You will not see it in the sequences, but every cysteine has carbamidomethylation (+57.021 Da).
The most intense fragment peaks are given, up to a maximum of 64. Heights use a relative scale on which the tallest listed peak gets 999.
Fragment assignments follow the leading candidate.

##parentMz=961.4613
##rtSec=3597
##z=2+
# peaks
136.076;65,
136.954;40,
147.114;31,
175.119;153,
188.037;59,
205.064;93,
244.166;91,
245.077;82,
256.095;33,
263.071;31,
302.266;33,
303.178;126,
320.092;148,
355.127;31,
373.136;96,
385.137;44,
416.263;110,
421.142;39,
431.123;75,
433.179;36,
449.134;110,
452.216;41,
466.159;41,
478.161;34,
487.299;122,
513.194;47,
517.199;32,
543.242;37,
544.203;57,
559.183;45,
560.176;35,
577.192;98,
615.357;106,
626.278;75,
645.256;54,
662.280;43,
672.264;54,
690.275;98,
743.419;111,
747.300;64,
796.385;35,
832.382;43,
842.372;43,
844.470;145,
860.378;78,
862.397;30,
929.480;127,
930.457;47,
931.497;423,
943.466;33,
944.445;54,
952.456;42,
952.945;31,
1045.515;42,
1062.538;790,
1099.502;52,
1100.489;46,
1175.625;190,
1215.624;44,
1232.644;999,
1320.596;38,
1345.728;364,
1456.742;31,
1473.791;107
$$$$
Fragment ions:
175.119  y1
303.178  y2
416.263  y3
487.299  y4
615.357  y5
743.419  y6
844.470  y7
931.497  y8
1062.538  y9
1175.625  y10
1232.644  y11
1345.728  y12
1473.791  y13
205.064  b2
320.092  b3
449.134  b4
577.192  b5
690.275  b6
747.300  b7
860.378  b8
1045.515  y9-NH3
1215.624  y11-NH3
256.095  b3-CH4SO
385.137  b4-CH4SO
431.123  b4-H2O
513.194  b5-CH4SO
559.183  b5-H2O
626.278  b6-CH4SO
672.264  b6-H2O
796.385  b8-CH4SO
842.372  b8-H2O
421.142  a4
662.280  a6
952.456  precursor-H2O(2+)
952.945  precursor-NH3(2+)
245.077  int DE
263.071  int M(+15.99)D
355.127  int DEQ-H2O
373.136  int DEQ
Best hit: GM(+15.99)DEQLGIMSTQQALQR
Certainty: almost certain
Next best: -
Molecular formula: C77H132N24O29S2
Calculated mass: 1920.9033 Da
Explained intensity: 82%
Protein: Translation initiation factor IF-3 (Esi_0070_0072, D8LS76)
Species: Ectocarpus siliculosus
Measured neutral mass: 1920.908 Da

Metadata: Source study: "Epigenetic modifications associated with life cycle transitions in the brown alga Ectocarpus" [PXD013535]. The sample comes from Ectocarpus siliculosus. Experimental condition: strain: Ec32; material: histones from isolated nuclei; extract: acid-extracted histones, SDS-PAGE gel band, protease digest. Peptides were generated by digestion with trypsin. For these measurements the instrument was Q Exactive HF-X and fragmentation was done by HCD.